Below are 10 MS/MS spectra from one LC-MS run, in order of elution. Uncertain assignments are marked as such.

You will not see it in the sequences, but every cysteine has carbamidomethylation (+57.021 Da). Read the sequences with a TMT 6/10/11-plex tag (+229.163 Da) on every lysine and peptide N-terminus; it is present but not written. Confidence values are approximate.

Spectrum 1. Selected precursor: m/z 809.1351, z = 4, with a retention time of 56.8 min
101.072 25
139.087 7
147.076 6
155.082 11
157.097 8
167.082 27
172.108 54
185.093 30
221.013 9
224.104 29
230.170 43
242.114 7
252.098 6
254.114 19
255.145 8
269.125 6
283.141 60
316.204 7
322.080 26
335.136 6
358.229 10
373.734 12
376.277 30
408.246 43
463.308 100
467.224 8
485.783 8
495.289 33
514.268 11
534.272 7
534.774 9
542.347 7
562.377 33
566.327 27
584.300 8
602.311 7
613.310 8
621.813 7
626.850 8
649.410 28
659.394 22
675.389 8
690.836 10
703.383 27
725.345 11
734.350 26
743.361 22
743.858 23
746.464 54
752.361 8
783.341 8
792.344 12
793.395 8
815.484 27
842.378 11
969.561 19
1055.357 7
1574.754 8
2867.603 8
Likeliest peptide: GAHAHS[Phospho]GPTSAGSSSVPSPGQPGS[Phospho]PSVSK
Conf.: uncertain
Close rivals: GAHAHSGPT[Phospho]SAGSSSVPSPGQPGS[Phospho]PSVSK (outside chance)
Peak annotations (top candidate):
  463.308 y2
  283.141 PGQ internal
  746.464 y5
  230.170 tag ion
  408.246 y6-H3PO4^2
  495.289 b3
  562.377 y3
  376.277 y1
  185.093 PS internal
  224.104 SPG-H2O internal
  649.410 y4
  815.484 y6-H3PO4
  566.327 b4
  167.082 PS-H2O internal
  703.383 b5
  322.080 S[Phospho]GP internal
  101.072 imm. Q
  969.561 y8-H3PO4
  373.734 y5^2
  792.344 b15-H2O^2
  155.082 GP internal
  514.268 b9-H3PO4^2
  358.229 b2
  534.774 y8^2 isotope
  675.389 a5
  467.224 PSPGQ internal
  157.097 PS-CO internal
  752.361 b15-H3PO4^2
  316.204 y4-H2O^2
  534.272 y8^2
  621.813 b12-H3PO4^2
  242.114 SPG internal

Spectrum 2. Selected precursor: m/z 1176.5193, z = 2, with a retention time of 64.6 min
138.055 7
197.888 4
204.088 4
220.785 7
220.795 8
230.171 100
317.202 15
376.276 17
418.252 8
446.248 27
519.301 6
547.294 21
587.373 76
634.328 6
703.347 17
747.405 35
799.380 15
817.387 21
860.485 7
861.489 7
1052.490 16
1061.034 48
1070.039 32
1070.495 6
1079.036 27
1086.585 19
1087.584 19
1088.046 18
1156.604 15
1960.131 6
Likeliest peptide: SETSS[Phospho]NPSS[Phospho]PEICPNK
Conf.: favoured
Close rivals: SETSSNPS[Phospho]S[Phospho]PEICPNK (outside chance); SETSS[Phospho]NPS[Phospho]SPEICPNK (outside chance)
Peak annotations (top candidate):
  230.171 tag ion
  587.373 y3
  747.405 y4
  446.248 b2
  547.294 b3
  817.387 b6-H3PO4
  1087.584 y7 isotope
  1086.585 y7
  376.276 y1
  703.347 b5-H3PO4
  317.202 b1
  418.252 a2
  860.485 y5
  634.328 b4
  519.301 a3

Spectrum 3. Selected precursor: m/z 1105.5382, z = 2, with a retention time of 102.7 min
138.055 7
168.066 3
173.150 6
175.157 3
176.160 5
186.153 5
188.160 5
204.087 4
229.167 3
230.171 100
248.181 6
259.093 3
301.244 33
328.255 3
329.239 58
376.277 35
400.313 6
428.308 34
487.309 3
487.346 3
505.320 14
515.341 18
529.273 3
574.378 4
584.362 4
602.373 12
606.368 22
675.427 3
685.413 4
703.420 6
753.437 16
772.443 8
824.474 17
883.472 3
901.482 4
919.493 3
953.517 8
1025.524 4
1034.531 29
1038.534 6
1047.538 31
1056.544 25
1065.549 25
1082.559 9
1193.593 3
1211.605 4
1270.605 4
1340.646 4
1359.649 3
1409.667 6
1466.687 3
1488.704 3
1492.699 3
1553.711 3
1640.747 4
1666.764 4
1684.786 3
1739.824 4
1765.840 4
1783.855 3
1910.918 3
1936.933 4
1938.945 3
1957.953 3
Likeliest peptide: VVSSTS[Phospho]EEEEAFTEK
Conf.: secure
Peak annotations:
  230.171 tag ion
  329.239 b1
  376.277 y1
  428.308 b2
  301.244 a1
  1056.544 prec-H3PO4^2
  606.368 y3
  515.341 b3
  824.474 y5
  753.437 y4
  505.320 y2
  602.373 b4
  1082.559 y7
  953.517 y6
  772.443 b6-H3PO4
  703.420 b5
  400.313 a2
  1409.667 y10-H3PO4
  1340.646 y9
  1211.605 y8
  584.362 b4-H2O
  901.482 b7-H3PO4
  574.378 a4
  685.413 b5-H2O
  1684.786 y13-H3PO4
  1783.855 y14-H3PO4
  1359.649 b11-H3PO4
  1193.593 y8-H2O
  487.309 y2-H2O
  259.093 EE internal
  675.427 a5
  487.346 a3

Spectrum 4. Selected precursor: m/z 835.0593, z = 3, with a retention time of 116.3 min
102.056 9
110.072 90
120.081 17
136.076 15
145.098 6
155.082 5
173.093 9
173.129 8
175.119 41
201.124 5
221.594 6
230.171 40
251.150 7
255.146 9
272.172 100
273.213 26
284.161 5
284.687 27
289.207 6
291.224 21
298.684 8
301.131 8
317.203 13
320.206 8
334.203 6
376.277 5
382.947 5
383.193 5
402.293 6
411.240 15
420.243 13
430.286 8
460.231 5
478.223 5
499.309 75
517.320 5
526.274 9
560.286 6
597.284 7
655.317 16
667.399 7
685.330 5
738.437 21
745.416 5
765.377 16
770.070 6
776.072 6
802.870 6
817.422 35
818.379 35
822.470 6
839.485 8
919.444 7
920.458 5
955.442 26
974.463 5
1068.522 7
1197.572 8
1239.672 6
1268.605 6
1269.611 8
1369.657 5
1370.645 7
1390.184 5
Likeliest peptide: SLS[Phospho]PAATVTAELHYEQGS[Phospho]PR
Conf.: secure
Peak annotations:
  272.172 y2
  110.072 imm. H
  499.309 b3-H3PO4
  175.119 y1
  230.171 tag ion
  818.379 y7-H3PO4
  955.442 y8-H3PO4
  738.437 b6-H3PO4
  765.377 b5
  655.317 y6-H3PO4
  136.076 imm. Y
  317.203 b1
  102.056 imm. E
  173.093 AT internal
  526.274 y5-H3PO4
  255.146 y2-NH3
  839.485 b7-H3PO4
  1197.572 y10-H3PO4
  173.129 TV-CO internal
  1269.611 y11-H3PO4 isotope
  430.286 b2
  301.131 HY internal
  251.150 LH internal
  1068.522 y9-H3PO4
  597.284 b3
  919.444 b7-H2O
  667.399 b5-H3PO4
  1268.605 y11-H3PO4
  1239.672 b11-H3PO4
  402.293 a2
  289.207 a1
  145.098 AT-CO internal
  1369.657 y12-H3PO4
  201.124 TV internal
  478.223 y8-H3PO4^2
  685.330 y12-H3PO4^2
  745.416 b13-H3PO4^2
  155.082 AT-H2O internal

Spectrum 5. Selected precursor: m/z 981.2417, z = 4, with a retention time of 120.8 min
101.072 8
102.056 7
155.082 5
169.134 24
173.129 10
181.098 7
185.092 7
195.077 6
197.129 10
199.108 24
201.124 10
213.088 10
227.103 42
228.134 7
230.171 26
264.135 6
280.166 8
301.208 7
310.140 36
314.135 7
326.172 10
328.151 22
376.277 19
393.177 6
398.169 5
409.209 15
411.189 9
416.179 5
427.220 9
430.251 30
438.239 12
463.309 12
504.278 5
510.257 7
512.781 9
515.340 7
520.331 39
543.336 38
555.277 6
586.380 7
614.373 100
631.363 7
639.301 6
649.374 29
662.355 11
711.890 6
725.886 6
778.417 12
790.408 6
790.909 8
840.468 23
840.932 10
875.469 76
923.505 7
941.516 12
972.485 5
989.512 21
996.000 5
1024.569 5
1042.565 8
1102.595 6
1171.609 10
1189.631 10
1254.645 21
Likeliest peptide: AELAPETTET[Phospho]PVETPETVQATDLSLNPEEGSK
Conf.: probable
Peak annotations:
  614.373 b4
  875.469 y6
  227.103 PE internal
  520.331 y3
  543.336 b3
  310.140 PET-H2O internal
  430.251 b2
  649.374 y4
  230.171 tag ion
  199.108 TP internal
  169.134 PV-CO internal
  840.468 b6
  328.151 PET internal
  989.512 y7
  1254.645 b10-H3PO4
  376.277 y1
  778.417 y5
  438.239 y6^2
  941.516 b7
  463.309 y2
  201.124 TV internal
  197.129 PV internal
  1171.609 b9
  326.172 PVE internal
  1189.631 y9
  173.129 TV-CO internal
  427.220 PVET internal
  1042.565 b8
  101.072 imm. Q
  301.208 b1
  515.340 a3
  181.098 TP-H2O internal
  586.380 a4
  631.363 y4-H2O
  102.056 imm. E
  923.505 b7-H2O
  228.134 VQ internal
  555.277 PETVQ internal
  1102.595 y8
  972.485 y7-NH3
  416.179 QATD internal

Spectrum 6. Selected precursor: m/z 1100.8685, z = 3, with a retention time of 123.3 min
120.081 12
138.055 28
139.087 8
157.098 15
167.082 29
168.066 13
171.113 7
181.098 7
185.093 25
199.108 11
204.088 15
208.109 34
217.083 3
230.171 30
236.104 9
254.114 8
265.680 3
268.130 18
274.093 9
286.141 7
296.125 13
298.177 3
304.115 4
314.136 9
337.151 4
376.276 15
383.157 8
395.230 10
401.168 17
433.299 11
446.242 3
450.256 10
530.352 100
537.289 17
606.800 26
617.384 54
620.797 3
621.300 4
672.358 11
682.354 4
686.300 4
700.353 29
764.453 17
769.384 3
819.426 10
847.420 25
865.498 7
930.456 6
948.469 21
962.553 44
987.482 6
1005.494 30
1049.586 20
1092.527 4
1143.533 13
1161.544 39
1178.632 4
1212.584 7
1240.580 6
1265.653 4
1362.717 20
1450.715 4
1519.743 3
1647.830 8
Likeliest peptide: GYSYFTGSS[Phospho]PPLSPSTPSESPTFSPGK
Conf.: favoured
Close rivals: GYSYFTGSSPPLS[Phospho]PSTPSESPTFSPGK (outside chance)
Peak annotations (top candidate):
  530.352 y3
  617.384 y4
  962.553 y7
  1161.544 b9-H3PO4
  230.171 tag ion
  1005.494 b7
  700.353 b4
  167.082 SP-H2O internal
  185.093 SP internal
  847.420 b5
  948.469 b6
  1362.717 y11
  1049.586 y8
  268.130 PST-H2O internal
  537.289 b3
  401.168 PSES internal
  764.453 y5
  376.276 y1
  157.098 SP-CO internal
  296.125 PSE-H2O internal
  120.081 imm. F
  433.299 y2
  672.358 a4
  199.108 TP internal
  450.256 b2
  395.230 PPLS internal
  819.426 a5
  314.136 PSE internal
  181.098 TP-H2O internal
  865.498 y6
  171.113 TP-CO internal
  286.141 PST internal
  930.456 b6-H2O
  987.482 b7-H2O
  304.115 SES internal
  1092.527 b8
  1265.653 y10
  1178.632 y9
  298.177 PLS internal
  265.680 y3^2
  217.083 SE internal

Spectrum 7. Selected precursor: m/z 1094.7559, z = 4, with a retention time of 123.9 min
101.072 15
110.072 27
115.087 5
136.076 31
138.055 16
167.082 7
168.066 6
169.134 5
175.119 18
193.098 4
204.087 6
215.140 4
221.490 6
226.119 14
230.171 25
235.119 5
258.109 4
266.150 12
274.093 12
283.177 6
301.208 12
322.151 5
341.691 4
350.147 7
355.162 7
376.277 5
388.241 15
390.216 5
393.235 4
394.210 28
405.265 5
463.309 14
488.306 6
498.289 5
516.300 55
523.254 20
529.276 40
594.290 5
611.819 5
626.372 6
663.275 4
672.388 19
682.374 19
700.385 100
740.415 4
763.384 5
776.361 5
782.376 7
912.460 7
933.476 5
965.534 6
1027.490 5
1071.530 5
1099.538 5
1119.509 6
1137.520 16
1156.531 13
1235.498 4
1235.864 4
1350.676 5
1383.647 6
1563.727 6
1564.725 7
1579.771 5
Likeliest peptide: YVS[Phospho]SDGTEKEEVTM[Oxidation]QGM[Oxidation]PQEPVNIEDGDNYSK
Conf.: uncertain
Close rivals: YVSS[Phospho]DGTEKEEVTM[Oxidation]QGM[Oxidation]PQEPVNIEDGDNYSK (outside chance); YVSSDGT[Phospho]EKEEVTM[Oxidation]QGM[Oxidation]PQEPVNIEDGDNYSK (outside chance); YVSSDGTEKEEVT[Phospho]M[Oxidation]QGM[Oxidation]PQEPVNIEDGDNYSK (outside chance)
Peak annotations (top candidate):
  136.076 imm. Y
  230.171 tag ion
  101.072 imm. Q
  463.309 y2
  1156.531 y8
  912.460 y6
  626.372 y3
  1383.647 y10
  763.384 b5-H3PO4
  376.277 y1
  933.476 b13-H3PO4^2
  1099.538 b16-H3PO4^2
  1027.490 y7
  1579.771 y12
  740.415 y4
  393.235 b1

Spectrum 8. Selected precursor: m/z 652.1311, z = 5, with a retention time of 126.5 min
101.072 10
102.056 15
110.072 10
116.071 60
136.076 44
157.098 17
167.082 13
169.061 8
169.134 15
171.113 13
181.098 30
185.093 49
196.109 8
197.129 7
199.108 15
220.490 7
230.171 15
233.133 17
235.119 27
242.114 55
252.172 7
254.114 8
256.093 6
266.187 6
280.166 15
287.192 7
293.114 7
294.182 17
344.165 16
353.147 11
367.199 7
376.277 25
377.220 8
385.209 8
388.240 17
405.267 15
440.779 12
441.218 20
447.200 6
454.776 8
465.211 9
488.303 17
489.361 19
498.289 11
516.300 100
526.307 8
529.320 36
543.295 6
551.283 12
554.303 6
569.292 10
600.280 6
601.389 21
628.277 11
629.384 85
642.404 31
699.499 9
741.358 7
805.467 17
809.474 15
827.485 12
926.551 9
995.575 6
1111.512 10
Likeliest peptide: GTQLPTVS[Phospho]PSPPVM[Oxidation]IPTVPHTEYIEGSP
Conf.: uncertain
Close rivals: GTQLPTVSPSPPVM[Oxidation]IPTVPHTEYIEGS[Phospho]P (outside chance); GTQLPTVSPS[Phospho]PPVM[Oxidation]IPTVPHTEYIEGSP (outside chance)
Peak annotations (top candidate):
  516.300 b3
  629.384 b4
  116.071 y1
  242.114 y3-H2O
  185.093 y2-H2O
  136.076 imm. Y
  181.098 PT-H2O internal
  235.119 PH internal
  601.389 a4
  441.218 PPVM[Oxidation] internal
  388.240 b2
  294.182 PPV internal
  488.303 a3
  344.165 PVM[Oxidation] internal
  169.134 PV-CO internal
  809.474 b6-H2O
  102.056 imm. E
  199.108 PT internal
  230.171 tag ion
  171.113 PT-CO internal
  827.485 b6
  628.277 PHTEY internal
  498.289 b3-H2O
  110.072 imm. H
  101.072 imm. Q
  1111.512 y10-H2O
  465.211 PHTE internal
  926.551 b7
  287.192 b1
  293.114 EY internal
  197.129 PV internal
  741.358 PHTEYI internal
  554.303 PPVM[Oxidation]I internal
  995.575 b8-H3PO4

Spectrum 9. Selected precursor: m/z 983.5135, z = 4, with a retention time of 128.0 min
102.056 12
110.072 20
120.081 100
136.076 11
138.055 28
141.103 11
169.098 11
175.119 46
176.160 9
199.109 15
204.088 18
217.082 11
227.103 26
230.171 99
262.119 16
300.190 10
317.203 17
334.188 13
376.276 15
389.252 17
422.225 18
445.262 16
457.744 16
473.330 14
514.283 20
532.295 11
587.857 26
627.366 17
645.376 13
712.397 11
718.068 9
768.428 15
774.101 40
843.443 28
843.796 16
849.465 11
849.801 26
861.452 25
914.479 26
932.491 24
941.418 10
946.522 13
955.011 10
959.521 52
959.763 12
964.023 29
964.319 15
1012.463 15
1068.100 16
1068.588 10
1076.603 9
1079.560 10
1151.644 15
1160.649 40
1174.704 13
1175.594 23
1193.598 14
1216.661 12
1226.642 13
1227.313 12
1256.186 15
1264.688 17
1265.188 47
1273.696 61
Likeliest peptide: SQSLT[Phospho]NAFNLPEPAPPRPSLSQDEVKAETIR
Conf.: probable
Peak annotations:
  120.081 imm. F
  230.171 tag ion
  1273.696 y21^2
  1265.188 y21-NH3^2
  175.119 y1
  1160.649 y19^2
  774.101 y19^3
  227.103 PE internal
  587.857 y8^2
  849.801 y21^3 isotope
  514.283 b3-H2O
  389.252 y3
  1264.688 y21-H2O^2
  627.366 b4-H2O
  317.203 b1
  445.262 b2
  262.119 FN internal
  1151.644 y19-H2O^2
  199.109 PE-CO internal
  1174.704 y8
  645.376 b4
  102.056 imm. E
  1216.661 y20-NH3^2
  849.465 y21^3
  141.103 PA-CO internal
  532.295 b3
  169.098 PA internal
  718.068 y17^3
  1076.603 y17^2

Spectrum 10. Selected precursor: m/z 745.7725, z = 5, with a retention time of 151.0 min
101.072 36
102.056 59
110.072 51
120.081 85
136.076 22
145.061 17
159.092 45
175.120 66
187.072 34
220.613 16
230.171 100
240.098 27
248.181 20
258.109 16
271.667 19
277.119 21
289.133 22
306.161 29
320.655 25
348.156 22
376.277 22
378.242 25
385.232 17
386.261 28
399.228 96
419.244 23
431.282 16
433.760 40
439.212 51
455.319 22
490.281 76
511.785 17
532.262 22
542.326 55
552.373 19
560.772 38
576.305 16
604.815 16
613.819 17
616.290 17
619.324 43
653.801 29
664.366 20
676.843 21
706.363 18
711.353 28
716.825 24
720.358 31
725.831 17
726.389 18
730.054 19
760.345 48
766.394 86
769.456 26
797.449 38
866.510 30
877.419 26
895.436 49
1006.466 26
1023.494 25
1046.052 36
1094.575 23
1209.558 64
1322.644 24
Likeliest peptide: SRS[Phospho]PGTPAGEGSGSPPKWQIGEQEFEALMR
Conf.: favoured
Close rivals: S[Phospho]RSPGTPAGEGSGSPPKWQIGEQEFEALMR (outside chance)
Peak annotations (top candidate):
  230.171 tag ion
  399.228 b6-H3PO4^2
  766.394 y6
  120.081 imm. F
  490.281 y4
  175.120 y1
  1209.558 y10
  102.056 imm. E
  542.326 b3-H3PO4
  439.212 b6-H2O^2
  760.345 b14-H2O^2
  159.092 imm. W
  619.324 y5
  560.772 b9^2
  797.449 b6-H3PO4
  101.072 imm. Q
  1046.052 y15^2
  187.072 GE internal
  720.358 b14-H3PO4^2
  866.510 PPKWQ internal
  653.801 b11^2
  306.161 y2
  240.098 EQ-H2O internal
  769.456 PKWQ internal
  877.419 b6-H2O
  1006.466 y8-NH3
  1023.494 y8
  320.655 b3^2
  1322.644 y11
  716.825 b13-H2O^2
  1094.575 y16^2
  419.244 y3
  289.133 y2-NH3
  348.156 FEA internal
  455.319 PK internal
  532.262 b8^2
  676.843 b13-H3PO4^2
  277.119 EF internal
  271.667 b3-H3PO4^2
  552.373 PPK internal
  730.054 y16^3
  725.831 b13^2
  616.290 b10-H2O^2
  511.785 b9-H3PO4^2
  145.061 GS internal
  604.815 b11-H3PO4^2
  576.305 b10-H3PO4^2
  258.109 EQ internal

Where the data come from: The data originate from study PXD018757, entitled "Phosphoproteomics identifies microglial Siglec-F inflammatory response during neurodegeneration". Taxonomy: Mus musculus. Recorded for this sample: method: TMT labelled, phosphopeptide enrichment, LC-MS/MS. Proteins were digested with trypsin. Fragmentation by HCD.